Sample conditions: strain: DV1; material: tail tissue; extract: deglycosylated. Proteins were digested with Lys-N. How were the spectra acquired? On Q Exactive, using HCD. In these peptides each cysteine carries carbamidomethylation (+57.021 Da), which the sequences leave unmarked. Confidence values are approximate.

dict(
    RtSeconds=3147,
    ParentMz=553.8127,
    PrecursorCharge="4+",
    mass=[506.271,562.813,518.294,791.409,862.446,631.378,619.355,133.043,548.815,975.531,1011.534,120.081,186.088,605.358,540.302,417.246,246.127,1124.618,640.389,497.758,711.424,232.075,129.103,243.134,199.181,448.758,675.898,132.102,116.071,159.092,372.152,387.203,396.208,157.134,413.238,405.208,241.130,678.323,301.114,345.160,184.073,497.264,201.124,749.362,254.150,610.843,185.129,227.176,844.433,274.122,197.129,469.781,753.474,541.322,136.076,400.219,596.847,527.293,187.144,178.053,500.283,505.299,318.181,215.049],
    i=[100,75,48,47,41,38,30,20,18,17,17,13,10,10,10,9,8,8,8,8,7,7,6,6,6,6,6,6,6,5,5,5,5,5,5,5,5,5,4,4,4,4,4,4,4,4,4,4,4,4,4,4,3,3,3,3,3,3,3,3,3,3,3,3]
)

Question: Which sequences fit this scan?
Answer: KRQQVANADIILACLTREI, probability 99%

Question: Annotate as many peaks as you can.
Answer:
mz,ion
132.102,y1
133.043,imm. C(cam)
157.134,int(LA-CO)
185.129,int(LA)
186.088,int(AN)
199.181,int(II-CO)
227.176,int(II)
232.075,int(AC)
243.134,y2-H2O
246.127,int(CL-CO)
274.122,int(CL)
301.114,int(NAD)
345.160,int(LAC)
372.152,int(ANAD)
387.203,y6-H2O²⁺
396.208,y6²⁺
400.219,y3-NH3
413.238,b7²⁺
417.246,y3
448.758,b8²⁺
497.264,b9-H2O²⁺
497.758,b9-NH3²⁺
500.283,y4-H2O
506.271,b9²⁺
518.294,y4
541.322,b4
562.813,b10²⁺
610.843,b11-NH3²⁺
619.355,b11²⁺
631.378,y5
640.389,b5
675.898,b12²⁺
711.424,b6
791.409,y6
844.433,y7-H2O
862.446,y7
975.531,y8
1011.534,b9
1124.618,b10

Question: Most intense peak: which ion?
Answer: m/z 506.271 corresponds to b9²⁺, i.e. the first 9 residues (KRQQVANAD), charge 2+.

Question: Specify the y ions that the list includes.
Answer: y1, y3, y4, y5, y6, y7 and y8.

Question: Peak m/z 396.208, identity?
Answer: The ion at m/z 396.208 is y6²⁺, corresponding to the last 6 residues (CLTREI), charge 2+.

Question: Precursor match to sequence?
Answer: The computed m/z is 553.8112; the error is therefore +2.7 ppm.